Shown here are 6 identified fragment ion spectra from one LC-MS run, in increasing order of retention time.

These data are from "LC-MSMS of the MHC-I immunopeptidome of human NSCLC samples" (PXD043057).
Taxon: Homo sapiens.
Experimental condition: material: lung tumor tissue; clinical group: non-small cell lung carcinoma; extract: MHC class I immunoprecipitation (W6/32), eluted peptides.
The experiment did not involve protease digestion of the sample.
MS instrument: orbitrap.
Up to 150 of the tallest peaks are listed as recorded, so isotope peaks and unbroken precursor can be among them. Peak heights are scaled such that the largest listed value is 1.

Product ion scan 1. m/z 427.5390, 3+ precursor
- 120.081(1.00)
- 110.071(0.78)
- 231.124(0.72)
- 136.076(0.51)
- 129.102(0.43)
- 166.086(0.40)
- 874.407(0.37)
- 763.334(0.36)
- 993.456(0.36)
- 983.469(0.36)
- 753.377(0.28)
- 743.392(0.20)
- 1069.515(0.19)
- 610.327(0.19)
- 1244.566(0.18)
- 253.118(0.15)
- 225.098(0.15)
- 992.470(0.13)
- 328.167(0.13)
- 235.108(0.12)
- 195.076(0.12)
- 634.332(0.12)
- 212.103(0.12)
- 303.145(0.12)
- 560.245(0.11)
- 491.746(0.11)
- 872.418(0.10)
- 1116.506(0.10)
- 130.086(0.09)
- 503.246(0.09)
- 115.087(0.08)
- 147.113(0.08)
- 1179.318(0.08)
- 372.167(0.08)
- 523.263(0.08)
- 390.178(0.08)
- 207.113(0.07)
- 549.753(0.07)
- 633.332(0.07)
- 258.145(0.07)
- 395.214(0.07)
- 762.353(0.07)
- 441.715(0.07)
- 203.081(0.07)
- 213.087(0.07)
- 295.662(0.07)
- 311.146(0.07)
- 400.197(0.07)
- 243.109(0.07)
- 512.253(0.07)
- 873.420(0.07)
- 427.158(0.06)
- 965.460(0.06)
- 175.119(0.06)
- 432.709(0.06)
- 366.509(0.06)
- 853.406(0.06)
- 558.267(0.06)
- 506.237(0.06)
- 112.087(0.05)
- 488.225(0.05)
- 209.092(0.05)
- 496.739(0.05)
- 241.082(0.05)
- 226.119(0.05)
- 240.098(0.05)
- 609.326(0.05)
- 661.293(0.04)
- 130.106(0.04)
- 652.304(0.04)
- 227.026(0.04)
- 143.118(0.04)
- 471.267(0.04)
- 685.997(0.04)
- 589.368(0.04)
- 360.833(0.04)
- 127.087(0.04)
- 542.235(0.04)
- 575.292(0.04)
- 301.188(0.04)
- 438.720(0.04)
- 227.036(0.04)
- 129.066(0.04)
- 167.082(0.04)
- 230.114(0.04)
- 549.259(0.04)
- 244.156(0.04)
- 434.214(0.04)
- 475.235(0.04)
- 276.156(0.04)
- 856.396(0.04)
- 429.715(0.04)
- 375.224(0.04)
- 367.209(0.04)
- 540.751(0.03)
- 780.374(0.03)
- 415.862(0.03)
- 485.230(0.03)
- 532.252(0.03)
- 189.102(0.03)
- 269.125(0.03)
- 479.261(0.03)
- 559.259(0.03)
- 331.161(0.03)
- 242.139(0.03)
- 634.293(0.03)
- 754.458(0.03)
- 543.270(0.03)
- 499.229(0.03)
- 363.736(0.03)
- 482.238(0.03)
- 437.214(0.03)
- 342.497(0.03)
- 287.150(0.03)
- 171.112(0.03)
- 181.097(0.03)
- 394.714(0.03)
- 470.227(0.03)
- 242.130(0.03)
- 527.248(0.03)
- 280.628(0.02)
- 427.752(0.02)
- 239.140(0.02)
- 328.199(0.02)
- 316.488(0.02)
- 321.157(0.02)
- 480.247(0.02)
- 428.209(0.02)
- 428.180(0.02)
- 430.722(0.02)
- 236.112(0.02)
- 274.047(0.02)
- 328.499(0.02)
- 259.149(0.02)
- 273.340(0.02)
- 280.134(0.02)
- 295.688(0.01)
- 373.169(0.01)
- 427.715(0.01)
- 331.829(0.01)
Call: QEYREGKHSF
Conf.: 0.99
Marked peaks: 110.071 [immonium H]; 112.087 [immonium R-NH3]; 120.081 [immonium F]; 136.076 [immonium Y]; 166.086 [y1]; 230.114 [a2]; 235.108 [y2-H2O]; 236.112 [y2-H2O M+1]; 240.098 [b2-H2O]; 241.082 [b2-NH3]; 253.118 [y2]; 280.134 [b4-H2O^2+]; 280.628 [b4-NH3^2+]; 372.167 [y3-H2O]; 373.169 [y3-H2O M+1]; 390.178 [y3]; 437.214 [b7-H2O^2+]; 471.267 [internal-REGK]; 503.246 [y8-H2O^2+]; 506.237 [b8-NH3^2+]; 512.253 [y8^2+]; 549.259 [b9-H2O^2+]; 549.753 [b9-NH3^2+]; 558.267 [b9^2+]; 559.259 [b4-H2O]; 560.245 [b4-NH3]; 575.292 [y5]; 763.334 [b6]; 874.407 [b7-NH3]

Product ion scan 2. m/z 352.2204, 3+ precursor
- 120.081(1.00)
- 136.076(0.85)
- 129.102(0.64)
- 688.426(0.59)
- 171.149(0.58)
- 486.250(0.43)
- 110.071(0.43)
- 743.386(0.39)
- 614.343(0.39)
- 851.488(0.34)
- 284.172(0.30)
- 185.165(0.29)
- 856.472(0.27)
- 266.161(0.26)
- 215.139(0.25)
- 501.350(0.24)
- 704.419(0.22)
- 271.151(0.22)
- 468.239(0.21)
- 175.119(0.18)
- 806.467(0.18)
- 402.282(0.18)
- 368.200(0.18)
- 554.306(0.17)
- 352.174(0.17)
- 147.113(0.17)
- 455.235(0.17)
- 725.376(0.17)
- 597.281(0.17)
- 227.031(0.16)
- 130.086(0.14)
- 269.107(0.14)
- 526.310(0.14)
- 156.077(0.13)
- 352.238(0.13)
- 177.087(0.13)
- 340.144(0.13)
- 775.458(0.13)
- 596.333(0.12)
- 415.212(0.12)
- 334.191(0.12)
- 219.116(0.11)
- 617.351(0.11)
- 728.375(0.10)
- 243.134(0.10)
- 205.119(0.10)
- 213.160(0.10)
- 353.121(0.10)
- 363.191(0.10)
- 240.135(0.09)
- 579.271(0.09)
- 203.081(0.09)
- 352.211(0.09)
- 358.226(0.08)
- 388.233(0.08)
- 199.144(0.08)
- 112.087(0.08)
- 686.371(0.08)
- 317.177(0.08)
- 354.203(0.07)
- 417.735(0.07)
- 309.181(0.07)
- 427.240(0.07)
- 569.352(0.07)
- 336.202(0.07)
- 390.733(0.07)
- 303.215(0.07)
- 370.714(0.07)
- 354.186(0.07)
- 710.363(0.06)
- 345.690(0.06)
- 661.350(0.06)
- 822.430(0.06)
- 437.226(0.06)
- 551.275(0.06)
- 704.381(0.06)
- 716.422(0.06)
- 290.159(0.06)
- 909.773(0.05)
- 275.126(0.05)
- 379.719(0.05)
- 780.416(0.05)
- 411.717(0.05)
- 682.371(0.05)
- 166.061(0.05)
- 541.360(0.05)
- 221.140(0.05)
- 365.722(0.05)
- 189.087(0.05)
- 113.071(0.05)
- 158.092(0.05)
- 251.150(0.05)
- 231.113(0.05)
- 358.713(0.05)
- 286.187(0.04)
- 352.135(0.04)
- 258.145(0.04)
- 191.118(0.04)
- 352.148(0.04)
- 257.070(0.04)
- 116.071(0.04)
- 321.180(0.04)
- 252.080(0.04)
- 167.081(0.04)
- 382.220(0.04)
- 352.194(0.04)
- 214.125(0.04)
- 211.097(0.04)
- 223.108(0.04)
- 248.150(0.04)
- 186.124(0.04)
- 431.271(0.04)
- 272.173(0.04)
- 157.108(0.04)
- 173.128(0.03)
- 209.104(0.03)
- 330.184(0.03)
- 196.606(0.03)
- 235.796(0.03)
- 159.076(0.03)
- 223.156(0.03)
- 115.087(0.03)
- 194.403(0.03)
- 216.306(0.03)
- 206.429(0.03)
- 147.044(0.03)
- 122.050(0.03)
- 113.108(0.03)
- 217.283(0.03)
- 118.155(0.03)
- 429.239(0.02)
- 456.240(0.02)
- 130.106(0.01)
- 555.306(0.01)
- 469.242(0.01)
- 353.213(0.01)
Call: RNPSVVVKR
Conf.: 0.90
Marked peaks: 112.087 [immonium R-NH3]; 157.108 [y1-H2O]; 158.092 [y1-NH3]; 175.119 [y1]; 219.116 [b4-H2O^2+]; 271.151 [b2]; 286.187 [y2-NH3]; 303.215 [y2]; 368.200 [b3]; 402.282 [y3]; 427.240 [a4]; 437.226 [b4-H2O]; 455.235 [b4]; 456.240 [b4 M+1]; 501.350 [y4]; 526.310 [a5]; 554.306 [b5]; 555.306 [b5 M+1]
Probably mixed in: VVLEKAMHK, 3+, precursor 352.21. Ions: 147.113 [y1]; 199.144 [b2]; 284.172 [y2]; 415.212 [y3]; 486.250 [y4]; 614.343 [y5]; 743.386 [y6]; 856.472 [y7]

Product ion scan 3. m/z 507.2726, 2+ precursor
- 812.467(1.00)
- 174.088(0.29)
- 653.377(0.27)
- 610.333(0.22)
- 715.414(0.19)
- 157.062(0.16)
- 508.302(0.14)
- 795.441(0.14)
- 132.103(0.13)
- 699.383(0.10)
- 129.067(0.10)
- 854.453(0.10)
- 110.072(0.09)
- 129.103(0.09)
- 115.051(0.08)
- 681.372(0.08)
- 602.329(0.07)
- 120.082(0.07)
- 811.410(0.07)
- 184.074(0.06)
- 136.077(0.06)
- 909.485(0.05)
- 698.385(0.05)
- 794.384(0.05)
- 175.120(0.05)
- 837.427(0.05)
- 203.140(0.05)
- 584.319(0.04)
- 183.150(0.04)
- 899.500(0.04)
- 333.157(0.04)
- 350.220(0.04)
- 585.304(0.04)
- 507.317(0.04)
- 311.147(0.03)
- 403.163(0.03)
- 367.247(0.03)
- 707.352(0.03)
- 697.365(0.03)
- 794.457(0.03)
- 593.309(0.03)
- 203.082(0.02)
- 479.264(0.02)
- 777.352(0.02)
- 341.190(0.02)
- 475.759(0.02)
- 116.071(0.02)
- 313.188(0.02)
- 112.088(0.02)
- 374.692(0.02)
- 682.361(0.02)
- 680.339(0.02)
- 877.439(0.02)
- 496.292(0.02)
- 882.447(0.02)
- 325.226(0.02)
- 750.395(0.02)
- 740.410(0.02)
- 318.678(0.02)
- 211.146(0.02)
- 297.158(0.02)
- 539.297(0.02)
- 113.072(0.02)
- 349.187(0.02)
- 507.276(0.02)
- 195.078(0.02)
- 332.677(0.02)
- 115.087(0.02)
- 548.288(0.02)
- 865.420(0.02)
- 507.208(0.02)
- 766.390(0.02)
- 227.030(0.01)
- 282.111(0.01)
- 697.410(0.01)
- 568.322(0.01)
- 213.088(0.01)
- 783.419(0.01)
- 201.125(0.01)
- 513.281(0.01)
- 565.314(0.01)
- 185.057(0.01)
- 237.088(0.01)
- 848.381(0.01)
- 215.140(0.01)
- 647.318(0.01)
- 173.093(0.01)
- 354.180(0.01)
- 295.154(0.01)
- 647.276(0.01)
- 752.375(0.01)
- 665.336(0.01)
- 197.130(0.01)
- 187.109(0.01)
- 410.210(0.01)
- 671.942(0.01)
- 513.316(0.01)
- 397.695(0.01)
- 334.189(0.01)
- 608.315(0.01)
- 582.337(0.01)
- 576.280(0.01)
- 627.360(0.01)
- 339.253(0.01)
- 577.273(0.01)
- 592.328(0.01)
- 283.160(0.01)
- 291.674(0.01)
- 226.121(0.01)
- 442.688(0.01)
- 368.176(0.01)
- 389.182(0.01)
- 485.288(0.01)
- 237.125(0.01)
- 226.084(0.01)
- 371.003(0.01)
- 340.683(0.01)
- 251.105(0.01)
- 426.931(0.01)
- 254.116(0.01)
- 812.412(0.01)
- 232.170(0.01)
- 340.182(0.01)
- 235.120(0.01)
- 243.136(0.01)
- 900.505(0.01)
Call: NSPLRENAL
Conf.: 0.99
Marked peaks: 112.088 [immonium R-NH3]; 132.103 [y1]; 174.088 [a2]; 183.150 [internal-PL-CO]; 184.074 [b2-H2O]; 185.057 [b2-NH3]; 203.140 [y2]; 211.146 [internal-PL]; 282.111 [b3-NH3]; 340.182 [b6-H2O^2+]; 349.187 [b6^2+]; 367.247 [internal-PLR]; 397.695 [b7-NH3^2+]; 496.292 [internal-PLRE]; 507.276 [prec^2+]; 513.281 [internal-LREN]; 568.322 [b5]; 584.319 [y5-H2O]; 585.304 [y5-NH3]; 602.329 [y5]; 610.333 [internal-PLREN]; 680.339 [b6-NH3]; 681.372 [internal-PLRENA]; 697.365 [b6]; 698.385 [y6-NH3]; 715.414 [y6]; 783.419 [a7]; 794.384 [b7-NH3]; 794.457 [y7-H2O]; 795.441 [y7-NH3]; 811.410 [b7]; 812.412 [b7 M+1]; 812.467 [y7]; 854.453 [a8]; 865.420 [b8-NH3]; 882.447 [b8]; 899.500 [y8]; 900.505 [y8 M+1]

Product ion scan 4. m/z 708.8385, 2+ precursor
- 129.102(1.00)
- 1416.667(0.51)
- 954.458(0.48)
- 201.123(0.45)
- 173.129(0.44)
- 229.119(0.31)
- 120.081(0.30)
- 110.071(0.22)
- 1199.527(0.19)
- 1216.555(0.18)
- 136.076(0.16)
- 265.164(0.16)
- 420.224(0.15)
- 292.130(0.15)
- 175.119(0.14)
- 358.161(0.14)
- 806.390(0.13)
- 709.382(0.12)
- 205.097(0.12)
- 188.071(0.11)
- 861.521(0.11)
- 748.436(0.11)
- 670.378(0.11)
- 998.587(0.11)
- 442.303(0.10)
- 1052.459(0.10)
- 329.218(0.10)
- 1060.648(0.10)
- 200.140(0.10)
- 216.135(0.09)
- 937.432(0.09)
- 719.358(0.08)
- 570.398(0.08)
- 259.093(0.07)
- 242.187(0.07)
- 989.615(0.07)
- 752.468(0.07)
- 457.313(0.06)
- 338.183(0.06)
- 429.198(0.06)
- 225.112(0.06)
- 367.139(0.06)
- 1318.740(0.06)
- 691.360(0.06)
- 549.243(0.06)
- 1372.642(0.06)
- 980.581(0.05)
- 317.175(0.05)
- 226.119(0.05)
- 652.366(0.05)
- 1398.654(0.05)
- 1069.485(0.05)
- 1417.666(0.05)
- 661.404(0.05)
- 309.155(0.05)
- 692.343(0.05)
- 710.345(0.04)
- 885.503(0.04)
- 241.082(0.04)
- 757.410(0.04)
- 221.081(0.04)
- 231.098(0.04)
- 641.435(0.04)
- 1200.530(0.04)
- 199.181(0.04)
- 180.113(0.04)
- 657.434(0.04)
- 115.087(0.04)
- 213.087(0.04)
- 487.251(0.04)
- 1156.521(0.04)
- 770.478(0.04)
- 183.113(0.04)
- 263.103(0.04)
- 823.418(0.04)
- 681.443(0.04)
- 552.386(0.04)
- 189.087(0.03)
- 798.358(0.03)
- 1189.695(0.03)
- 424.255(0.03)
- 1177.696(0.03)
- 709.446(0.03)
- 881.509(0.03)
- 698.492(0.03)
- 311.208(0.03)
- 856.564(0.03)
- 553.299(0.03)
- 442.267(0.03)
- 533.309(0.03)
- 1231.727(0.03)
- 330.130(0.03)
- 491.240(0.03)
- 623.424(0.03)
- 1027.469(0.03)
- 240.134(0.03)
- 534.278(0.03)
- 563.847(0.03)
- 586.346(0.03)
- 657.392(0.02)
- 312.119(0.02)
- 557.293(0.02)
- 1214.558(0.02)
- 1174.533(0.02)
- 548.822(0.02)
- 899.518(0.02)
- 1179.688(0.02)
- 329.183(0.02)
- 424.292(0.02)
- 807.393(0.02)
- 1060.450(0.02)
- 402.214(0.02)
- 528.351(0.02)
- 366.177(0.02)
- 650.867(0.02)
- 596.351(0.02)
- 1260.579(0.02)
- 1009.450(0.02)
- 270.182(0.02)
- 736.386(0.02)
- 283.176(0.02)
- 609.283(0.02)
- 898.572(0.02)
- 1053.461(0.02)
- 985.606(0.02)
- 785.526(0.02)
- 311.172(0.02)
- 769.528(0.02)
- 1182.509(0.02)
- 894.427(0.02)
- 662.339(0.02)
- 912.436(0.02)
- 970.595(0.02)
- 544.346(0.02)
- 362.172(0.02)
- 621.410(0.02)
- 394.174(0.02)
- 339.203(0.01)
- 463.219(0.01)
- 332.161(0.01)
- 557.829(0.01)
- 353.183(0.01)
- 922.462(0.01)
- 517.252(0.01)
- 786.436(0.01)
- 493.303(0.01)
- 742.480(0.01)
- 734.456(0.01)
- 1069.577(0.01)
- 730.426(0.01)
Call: TVFDMSGQGRYR
Conf.: 0.99
Marked peaks: 120.081 [immonium F]; 136.076 [immonium Y]; 173.129 [a2]; 175.119 [y1]; 183.113 [b2-H2O]; 201.123 [b2]; 338.183 [y2]; 362.172 [internal-VFD]; 463.219 [b4]; 534.278 [y4-NH3]; 662.339 [y5-NH3]; 719.358 [y6-NH3]; 736.386 [y6]; 806.390 [y7-NH3]; 807.393 [y7-NH3 M+1]; 823.418 [y7]; 937.432 [y8-NH3]; 954.458 [y8]; 1052.459 [y9-NH3]; 1053.461 [y9-NH3 M+1]; 1069.485 [y9]; 1199.527 [y10-NH3]; 1200.530 [y10-NH3 M+1]; 1216.555 [y10]; 1416.667 [prec]; 1417.666 [prec M+1]
Probably mixed in: VEEAKLSKIKSW, 2+, precursor 709.41. Ions: 205.097 [y1]; 229.119 [b2]; 292.130 [y2]; 358.161 [b3]; 420.224 [y3]; 429.198 [b4]; 533.309 [y4]; 557.293 [b5]; 661.404 [y5]; 670.378 [b6]; 748.436 [y6]; 757.410 [b7]; 861.521 [y7]; 885.503 [b8]; 989.615 [y8]; 998.587 [b9]; 1060.648 [y9]; 1189.695 [y10]; 1318.740 [y11]

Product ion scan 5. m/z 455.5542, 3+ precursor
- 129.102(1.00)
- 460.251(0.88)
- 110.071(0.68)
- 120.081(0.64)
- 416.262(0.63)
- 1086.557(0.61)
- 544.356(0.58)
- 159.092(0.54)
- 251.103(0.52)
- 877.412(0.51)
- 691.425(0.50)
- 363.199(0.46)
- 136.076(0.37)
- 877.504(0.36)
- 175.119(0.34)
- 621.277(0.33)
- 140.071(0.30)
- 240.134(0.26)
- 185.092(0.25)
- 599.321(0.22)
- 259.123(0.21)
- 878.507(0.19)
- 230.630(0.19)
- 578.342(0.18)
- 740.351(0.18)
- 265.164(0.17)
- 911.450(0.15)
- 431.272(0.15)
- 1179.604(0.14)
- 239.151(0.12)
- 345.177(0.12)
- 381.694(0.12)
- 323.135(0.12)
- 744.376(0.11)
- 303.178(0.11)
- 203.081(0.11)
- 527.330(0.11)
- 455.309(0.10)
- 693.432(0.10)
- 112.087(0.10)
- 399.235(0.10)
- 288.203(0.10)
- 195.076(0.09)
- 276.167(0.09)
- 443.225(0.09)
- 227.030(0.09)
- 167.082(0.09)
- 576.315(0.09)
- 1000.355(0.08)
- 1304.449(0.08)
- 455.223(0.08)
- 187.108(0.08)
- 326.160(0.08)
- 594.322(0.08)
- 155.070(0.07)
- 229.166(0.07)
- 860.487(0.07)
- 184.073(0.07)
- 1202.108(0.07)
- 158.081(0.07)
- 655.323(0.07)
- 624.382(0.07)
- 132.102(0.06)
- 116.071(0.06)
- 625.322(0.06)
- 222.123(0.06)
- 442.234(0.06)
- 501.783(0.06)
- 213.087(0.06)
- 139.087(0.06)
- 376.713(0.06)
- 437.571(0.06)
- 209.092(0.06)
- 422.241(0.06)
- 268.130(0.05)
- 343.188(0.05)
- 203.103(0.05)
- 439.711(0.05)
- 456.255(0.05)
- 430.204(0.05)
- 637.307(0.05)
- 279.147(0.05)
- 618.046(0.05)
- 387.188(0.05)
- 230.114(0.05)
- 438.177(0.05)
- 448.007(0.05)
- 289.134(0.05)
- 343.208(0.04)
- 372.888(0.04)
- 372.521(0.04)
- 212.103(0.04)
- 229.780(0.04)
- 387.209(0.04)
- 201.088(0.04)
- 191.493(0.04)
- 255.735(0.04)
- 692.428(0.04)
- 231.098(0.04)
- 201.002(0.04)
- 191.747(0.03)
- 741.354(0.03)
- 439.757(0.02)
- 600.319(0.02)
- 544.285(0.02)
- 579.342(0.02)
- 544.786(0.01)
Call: DYWRFHPSTR
Conf.: 0.99
Marked peaks: 110.071 [immonium H]; 112.087 [immonium R-NH3]; 120.081 [immonium F]; 136.076 [immonium Y]; 159.092 [immonium W]; 175.119 [y1]; 230.630 [y4^2+]; 251.103 [a2]; 276.167 [y2]; 363.199 [y3]; 442.234 [y4-H2O]; 443.225 [y4-NH3]; 460.251 [y4]; 621.277 [b4]; 625.322 [y9^2+]; 744.376 [y6]; 1086.557 [y8]
Probably mixed in: ETQKWFKQRL, 3+, precursor 455.25. Ions: 132.102 [y1]; 231.098 [b2]; 288.203 [y2]; 416.262 [y3]; 544.356 [y4]; 691.425 [y5]; 877.504 [y6]

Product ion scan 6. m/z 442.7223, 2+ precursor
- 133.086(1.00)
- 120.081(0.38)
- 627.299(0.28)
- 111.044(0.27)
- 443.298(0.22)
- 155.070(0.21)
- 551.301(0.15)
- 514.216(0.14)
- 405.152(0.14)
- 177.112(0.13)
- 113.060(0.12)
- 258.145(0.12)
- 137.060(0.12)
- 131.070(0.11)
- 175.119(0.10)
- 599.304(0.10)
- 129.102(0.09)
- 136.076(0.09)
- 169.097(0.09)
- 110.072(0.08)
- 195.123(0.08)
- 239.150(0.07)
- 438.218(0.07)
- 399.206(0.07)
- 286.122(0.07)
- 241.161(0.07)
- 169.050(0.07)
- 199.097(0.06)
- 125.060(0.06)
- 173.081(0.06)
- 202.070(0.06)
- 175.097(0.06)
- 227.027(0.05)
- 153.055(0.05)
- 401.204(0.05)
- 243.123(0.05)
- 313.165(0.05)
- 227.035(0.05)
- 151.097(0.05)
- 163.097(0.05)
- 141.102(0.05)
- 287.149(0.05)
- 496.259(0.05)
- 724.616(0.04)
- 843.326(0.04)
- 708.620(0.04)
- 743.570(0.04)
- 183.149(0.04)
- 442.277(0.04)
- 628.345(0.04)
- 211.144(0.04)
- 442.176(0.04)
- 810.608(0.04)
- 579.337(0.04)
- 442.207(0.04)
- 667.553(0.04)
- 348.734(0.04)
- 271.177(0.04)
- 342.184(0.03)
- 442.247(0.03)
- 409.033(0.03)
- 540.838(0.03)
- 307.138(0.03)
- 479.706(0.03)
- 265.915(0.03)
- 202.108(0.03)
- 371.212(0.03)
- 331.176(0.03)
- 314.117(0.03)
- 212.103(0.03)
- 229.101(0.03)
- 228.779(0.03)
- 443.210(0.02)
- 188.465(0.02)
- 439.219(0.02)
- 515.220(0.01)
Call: IPMGPMPAA
Conf.: 0.90
Marked peaks: 183.149 [a2]; 211.144 [b2]; 258.145 [y3]; 342.184 [b3]; 371.212 [a4]; 399.206 [b4]; 496.259 [b5]; 599.304 [a6]; 627.299 [b6]